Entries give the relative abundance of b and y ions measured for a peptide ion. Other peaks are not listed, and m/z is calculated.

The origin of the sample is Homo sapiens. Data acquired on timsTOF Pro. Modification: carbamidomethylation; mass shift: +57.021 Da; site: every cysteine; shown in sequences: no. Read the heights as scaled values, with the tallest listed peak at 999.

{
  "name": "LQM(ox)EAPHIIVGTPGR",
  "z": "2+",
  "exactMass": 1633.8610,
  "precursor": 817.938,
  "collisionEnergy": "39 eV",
  "x": [242.150, 329.193, 389.185, 487.262, 518.228, 586.331, 589.265, 699.415, 812.499, 823.377, 936.461, 1046.611, 1049.545, 1117.648, 1148.613, 1246.690, 1306.682, 1393.726],
  "height": [507, 427, 246, 398, 384, 746, 803, 724, 145, 166, 355, 999, 282, 159, 80, 72, 456, 80],
  "assignment": ["b2", "y3", "b3", "y5", "b4", "y6", "b5", "y7", "y8", "b7", "b8", "y10", "b9", "y11", "b10", "y12", "b12", "y13"]
}

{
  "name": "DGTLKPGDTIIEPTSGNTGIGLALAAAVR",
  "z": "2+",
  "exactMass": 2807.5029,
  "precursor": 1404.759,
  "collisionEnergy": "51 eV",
  "x": [274.103, 515.282, 784.384, 885.431, 1111.599, 1112.679],
  "height": [500, 416, 666, 633, 999, 466],
  "assignment": ["b3", "b5", "b8", "b9", "b11", "y12"]
}

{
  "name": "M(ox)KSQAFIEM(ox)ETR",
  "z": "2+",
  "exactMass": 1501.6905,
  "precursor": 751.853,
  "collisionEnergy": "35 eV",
  "x": [276.138, 363.170, 491.228, 552.245, 562.265, 681.287, 709.334, 794.371, 941.440, 1012.477, 1140.535, 1227.538, 1227.567],
  "height": [999, 775, 488, 232, 192, 759, 328, 424, 224, 184, 272, 200, 208],
  "assignment": ["b2", "b3", "b4", "y4", "b5", "y5", "b6", "y6", "y7", "y8", "y9", "b10", "y10"]
}

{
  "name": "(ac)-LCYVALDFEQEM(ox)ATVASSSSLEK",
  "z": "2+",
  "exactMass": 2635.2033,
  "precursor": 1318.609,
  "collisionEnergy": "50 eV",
  "x": [276.155, 316.133, 389.239, 476.271, 479.196, 563.304, 578.264, 649.301, 650.336, 737.368, 762.385, 808.405, 877.412, 1024.481, 1153.523, 1226.593, 1355.636, 1410.625],
  "height": [207, 346, 269, 221, 106, 552, 999, 639, 279, 692, 389, 303, 235, 139, 331, 130, 245, 163],
  "assignment": ["y2", "b2", "y3", "y4", "b3", "y5", "b4", "b5", "y6", "y7", "b6", "y8", "b7", "b8", "b9", "y12", "y13", "b11"]
}

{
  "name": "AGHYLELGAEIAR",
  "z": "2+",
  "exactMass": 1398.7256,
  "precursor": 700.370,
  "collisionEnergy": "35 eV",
  "x": [266.125, 429.188, 542.272, 616.341, 671.315, 729.425, 858.468, 971.552, 1134.615],
  "height": [999, 884, 539, 126, 620, 700, 517, 471, 333],
  "assignment": ["b3", "b4", "b5", "y6", "b6", "y7", "y8", "y9", "y10"]
}

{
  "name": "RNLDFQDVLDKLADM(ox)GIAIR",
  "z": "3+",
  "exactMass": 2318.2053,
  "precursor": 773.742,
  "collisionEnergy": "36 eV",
  "x": [359.240, 384.235, 387.698, 472.324, 488.268, 499.262, 529.346, 551.288, 552.316, 608.801, 609.829, 646.331, 666.371, 672.849, 676.381, 715.905, 729.391, 764.910, 773.419, 774.389, 791.408, 822.423, 862.445, 889.416, 910.982, 924.451, 975.529, 980.993, 988.485, 1016.512, 1025.038, 1101.569, 1103.624, 1216.596, 1218.651],
  "height": [451, 637, 601, 203, 734, 999, 796, 681, 460, 521, 521, 575, 389, 707, 637, 583, 663, 681, 495, 919, 354, 548, 787, 610, 557, 477, 106, 469, 424, 981, 433, 495, 248, 248, 283],
  "assignment": ["y3", "b3", "b6^2", "y4", "y9^2", "b4", "y5", "b9^2", "y10^2", "b10^2", "y11^2", "b5", "y12^2", "b11^2", "y6", "y13^2", "b12^2", "b13^2", "y14^2", "b6", "y7", "b14^2", "y8", "b7", "y16^2", "b16^2", "y9", "b17^2", "b8", "b18^2", "y18^2", "b9", "y10", "b10", "y11"]
}

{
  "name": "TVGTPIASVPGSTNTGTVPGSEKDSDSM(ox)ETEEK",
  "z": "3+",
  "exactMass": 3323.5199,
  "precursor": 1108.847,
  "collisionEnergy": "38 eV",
  "x": [258.145, 359.193, 456.245, 506.246, 569.329, 640.366, 722.293, 727.398, 782.324, 826.467, 842.846, 869.356, 923.520, 1078.960, 1129.484, 1173.000, 1201.511, 1228.593, 1250.037, 1299.572, 1343.088, 1378.606, 1435.148, 1440.733, 1483.675, 1534.198],
  "height": [368, 999, 288, 582, 552, 165, 595, 417, 208, 270, 447, 337, 178, 380, 466, 552, 190, 337, 221, 239, 276, 61, 337, 215, 257, 245],
  "assignment": ["b3", "b4", "b5", "y4", "b6", "b7", "y12^2", "b8", "y6", "b9", "y15^2", "y7", "b10", "y20^2", "y21^2", "y22^2", "y23^2", "b26^2", "y24^2", "y25^2", "y26^2", "y27^2", "y28^2", "b16", "y29^2", "y30^2"]
}

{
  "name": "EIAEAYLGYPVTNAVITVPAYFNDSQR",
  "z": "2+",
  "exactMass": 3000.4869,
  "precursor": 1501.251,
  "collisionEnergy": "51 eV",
  "x": [303.178, 314.171, 390.210, 443.214, 505.237, 514.251, 619.279, 677.314, 766.348, 790.398, 847.420, 929.411, 1010.483, 1097.501, 1196.569, 1206.604, 1297.617, 1307.652, 1410.701, 1421.695, 1492.732, 1509.770, 1704.884],
  "height": [311, 556, 735, 556, 254, 848, 537, 424, 396, 858, 500, 405, 754, 999, 349, 189, 94, 452, 104, 481, 471, 113, 519],
  "assignment": ["y2", "b3", "y3", "b4", "y4", "b5", "y5", "b6", "y6", "b7", "b8", "y7", "b9", "y9", "y10", "b11", "y11", "b12", "y12", "b13", "b14", "y13", "b16"]
}

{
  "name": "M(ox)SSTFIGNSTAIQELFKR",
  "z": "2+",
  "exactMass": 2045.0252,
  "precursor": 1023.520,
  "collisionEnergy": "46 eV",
  "x": [235.075, 303.214, 322.107, 423.154, 450.282, 563.366, 570.223, 683.307, 692.409, 740.328, 820.468, 854.371, 933.552, 941.403, 1004.589, 1042.451, 1105.636, 1192.668, 1306.711, 1363.733, 1476.817, 1483.673, 1623.885],
  "height": [783, 410, 316, 417, 446, 266, 510, 999, 568, 525, 618, 187, 180, 165, 446, 474, 367, 237, 180, 180, 503, 180, 72],
  "assignment": ["b2", "y2", "b3", "b4", "y3", "y4", "b5", "b6", "y5", "b7", "y6", "b8", "y7", "b9", "y8", "b10", "y9", "y10", "y11", "y12", "y13", "b14", "y14"]
}